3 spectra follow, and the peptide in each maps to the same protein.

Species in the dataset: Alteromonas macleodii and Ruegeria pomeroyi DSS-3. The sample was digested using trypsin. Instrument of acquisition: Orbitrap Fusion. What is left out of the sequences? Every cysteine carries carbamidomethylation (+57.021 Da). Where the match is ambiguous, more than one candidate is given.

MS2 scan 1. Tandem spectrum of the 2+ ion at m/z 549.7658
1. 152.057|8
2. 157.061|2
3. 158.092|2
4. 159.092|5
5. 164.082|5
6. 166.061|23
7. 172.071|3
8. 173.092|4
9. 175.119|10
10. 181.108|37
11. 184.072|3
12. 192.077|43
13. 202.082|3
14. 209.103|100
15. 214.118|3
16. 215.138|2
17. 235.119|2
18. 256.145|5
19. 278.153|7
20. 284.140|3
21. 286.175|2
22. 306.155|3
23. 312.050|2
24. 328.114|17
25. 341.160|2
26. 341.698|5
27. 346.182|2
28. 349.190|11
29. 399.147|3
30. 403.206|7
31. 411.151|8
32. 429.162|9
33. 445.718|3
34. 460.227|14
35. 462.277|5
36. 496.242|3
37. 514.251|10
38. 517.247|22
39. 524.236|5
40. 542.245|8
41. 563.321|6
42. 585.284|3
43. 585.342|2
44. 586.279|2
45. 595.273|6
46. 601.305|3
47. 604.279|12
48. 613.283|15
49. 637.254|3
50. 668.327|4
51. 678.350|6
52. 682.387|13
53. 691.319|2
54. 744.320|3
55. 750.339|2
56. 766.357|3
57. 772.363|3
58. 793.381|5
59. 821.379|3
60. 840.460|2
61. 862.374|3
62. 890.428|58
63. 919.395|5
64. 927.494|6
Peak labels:
| m/z | ion |
|---|---|
| 278.153 | y2 +MK |
| 349.190 | y3 +A |
| 462.277 | y4 +L |
| 563.321 | y5 +T |
| 678.350 | y6 +D |
| 793.381 | y7 +D |
| 890.428 | y8 +P |
| 445.718 | y8++ |
| 514.251 | y9++ +H |
| 209.103 | b2 +AH |
| 306.155 | b3 +P |
| 637.254 | b6 +DDT |
| 750.339 | b7 +L |
| 821.379 | b8 +A |
| 181.108 | a2 |
| 215.138 | int. TL |
| 235.119 | int. HP |
| 286.175 | int. TLA |
| 328.114 | int. PDD |
| 429.162 | int. PDDT |
| 542.245 | int. PDDTL |
| 613.283 | int. PDDTLA |
Suggested sequence: AHPDDTLAMK, very strong
Likely also present: AGNSGGPWGGGGSSGGGGNR, charge 3, m/z 549.24; its peaks: y1 175.119, y3 346.182, y4 403.206, y5 460.227, y6 517.247, y7 604.279, y11 862.374, y12 919.395

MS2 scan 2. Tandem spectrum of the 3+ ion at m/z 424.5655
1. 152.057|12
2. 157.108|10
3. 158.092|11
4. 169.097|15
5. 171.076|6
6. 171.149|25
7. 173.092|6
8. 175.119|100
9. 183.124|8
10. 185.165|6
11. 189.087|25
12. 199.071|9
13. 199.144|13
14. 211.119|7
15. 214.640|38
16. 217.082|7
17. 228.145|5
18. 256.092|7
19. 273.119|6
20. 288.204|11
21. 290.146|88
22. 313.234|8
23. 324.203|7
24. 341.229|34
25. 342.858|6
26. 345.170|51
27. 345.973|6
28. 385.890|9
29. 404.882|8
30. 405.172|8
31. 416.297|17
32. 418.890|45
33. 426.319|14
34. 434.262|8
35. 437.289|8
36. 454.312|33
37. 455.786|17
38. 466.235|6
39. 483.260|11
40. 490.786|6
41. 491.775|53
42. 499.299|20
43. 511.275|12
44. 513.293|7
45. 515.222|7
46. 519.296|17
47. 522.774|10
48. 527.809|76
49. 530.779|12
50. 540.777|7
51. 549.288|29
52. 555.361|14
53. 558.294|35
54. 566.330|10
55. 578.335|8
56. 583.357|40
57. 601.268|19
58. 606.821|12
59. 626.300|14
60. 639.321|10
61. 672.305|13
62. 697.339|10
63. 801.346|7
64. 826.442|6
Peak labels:
| m/z | ion |
|---|---|
| 175.119 | y1 +R |
| 290.146 | y2 +D |
| 405.172 | y3 +D |
| 345.170 | y6++ +AGR |
| 466.235 | y8++ +IE |
| 522.774 | y9++ +L |
| 558.294 | y10++ +A |
| 228.145 | b2 +RA |
| 341.229 | b3 +L |
| 454.312 | b4 +I |
| 583.357 | b5 +E |
| 434.262 | b8++ +AGR |
| 491.775 | b9++ +D |
| 549.288 | b10++ +D |
| 157.108 | y1-H2O |
| 158.092 | y1-NH3 |
| 273.119 | y2-NH3 |
| 601.268 | y5-NH3 |
| 672.305 | y6-NH3 |
| 801.346 | y7-NH3 |
| 211.119 | b2-NH3 |
| 324.203 | b3-NH3 |
| 437.289 | b4-NH3 |
| 566.330 | b5-NH3 |
| 483.260 | b9-NH3++ |
| 540.777 | b10-NH3++ |
| 313.234 | a3 |
| 426.319 | a4 |
| 555.361 | a5 |
| 418.890 | precursor-NH3+++ |
Suggested sequence: RALIEAGRDDR, very strong

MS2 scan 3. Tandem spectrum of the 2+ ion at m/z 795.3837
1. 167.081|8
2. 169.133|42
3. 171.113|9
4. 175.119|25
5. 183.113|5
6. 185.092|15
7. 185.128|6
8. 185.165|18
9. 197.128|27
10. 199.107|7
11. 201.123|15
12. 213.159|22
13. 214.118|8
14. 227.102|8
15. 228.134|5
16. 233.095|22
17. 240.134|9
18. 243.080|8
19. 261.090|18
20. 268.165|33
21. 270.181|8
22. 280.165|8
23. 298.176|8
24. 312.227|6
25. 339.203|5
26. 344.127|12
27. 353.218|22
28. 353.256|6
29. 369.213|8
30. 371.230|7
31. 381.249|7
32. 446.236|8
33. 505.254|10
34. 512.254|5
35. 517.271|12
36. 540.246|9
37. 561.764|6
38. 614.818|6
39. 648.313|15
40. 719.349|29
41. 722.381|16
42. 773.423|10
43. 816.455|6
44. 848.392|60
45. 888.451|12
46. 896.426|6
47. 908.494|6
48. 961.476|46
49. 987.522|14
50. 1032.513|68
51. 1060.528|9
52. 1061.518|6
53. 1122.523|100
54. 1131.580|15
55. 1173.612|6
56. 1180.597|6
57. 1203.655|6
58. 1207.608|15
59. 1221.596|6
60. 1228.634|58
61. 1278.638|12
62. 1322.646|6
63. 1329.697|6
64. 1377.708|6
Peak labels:
| m/z | ion |
|---|---|
| 175.119 | y1 +R |
| 446.236 | y4 +AAE |
| 517.271 | y5 +A |
| 648.313 | y6 +M |
| 719.349 | y7 +A |
| 848.392 | y8 +E |
| 961.476 | y9 +I |
| 1032.513 | y10 +A |
| 1131.580 | y11 +V |
| 1228.634 | y12 +P |
| 614.818 | y12++ |
| 261.090 | b2 +EM |
| 243.080 | b2-H2O |
| 344.127 | b3-H2O |
| 540.246 | b5-H2O |
| 233.095 | a2 |
| 169.133 | int. PV-CO |
| 171.113 | int. VA |
| 185.128 | int. AI |
| 197.128 | int. PV |
| 199.107 | int. TP |
| 214.118 | int. AAA |
| 268.165 | int. PVA |
| 280.165 | int. TPV-H2O |
| 298.176 | int. TPV |
| 369.213 | int. TPVA |
| 381.249 | int. PVAI |
Suggested sequence: EMTPVAIEAMAAAER, very strong

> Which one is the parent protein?
Tetratricopeptide repeat protein 38 (SPO2887, Q5LPG1, Ruegeria pomeroyi).

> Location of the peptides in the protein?
EMTPVAIEAMAAAER (67-81), AHPDDTLAMK (120-129), RALIEAGRDDR (438-448).

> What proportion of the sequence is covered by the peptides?
The coverage comes to 36 of 456 residues, or 8%.